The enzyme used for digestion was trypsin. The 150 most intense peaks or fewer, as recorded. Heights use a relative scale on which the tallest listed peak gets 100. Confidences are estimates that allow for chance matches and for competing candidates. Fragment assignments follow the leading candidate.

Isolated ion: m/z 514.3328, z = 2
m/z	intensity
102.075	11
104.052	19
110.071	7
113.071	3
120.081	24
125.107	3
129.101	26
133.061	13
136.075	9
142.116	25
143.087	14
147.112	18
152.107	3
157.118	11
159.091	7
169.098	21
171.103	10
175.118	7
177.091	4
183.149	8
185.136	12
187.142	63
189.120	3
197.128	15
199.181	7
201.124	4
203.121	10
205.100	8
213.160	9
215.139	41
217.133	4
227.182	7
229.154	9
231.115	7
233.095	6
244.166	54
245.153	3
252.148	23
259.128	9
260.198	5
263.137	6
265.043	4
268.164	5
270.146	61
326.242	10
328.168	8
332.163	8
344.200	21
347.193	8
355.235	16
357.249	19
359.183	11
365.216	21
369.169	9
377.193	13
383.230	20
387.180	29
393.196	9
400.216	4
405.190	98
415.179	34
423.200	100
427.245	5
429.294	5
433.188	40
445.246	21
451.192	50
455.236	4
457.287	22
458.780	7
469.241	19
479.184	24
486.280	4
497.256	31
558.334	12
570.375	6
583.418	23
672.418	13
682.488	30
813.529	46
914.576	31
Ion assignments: 147.112 y1, 244.166 y2, 357.249 y3, 583.418 y5, 682.488 y6, 813.529 y7, 914.576 y8, 215.139 b2, 445.246 b4, 558.334 b5, 129.101 y1-H2O, 197.128 b2-H2O, 328.168 b3-H2O, 187.142 a2, 326.242 int. VLI, 332.163 int. TMV, 344.200 int. MVL, 457.287 int. MVLI, 104.052 M immonium
Ranking:
  ITMVLILPK (prob. 0.99)
Molecular formula: C49H90N10O11S; Mass error: -0.1 ppm; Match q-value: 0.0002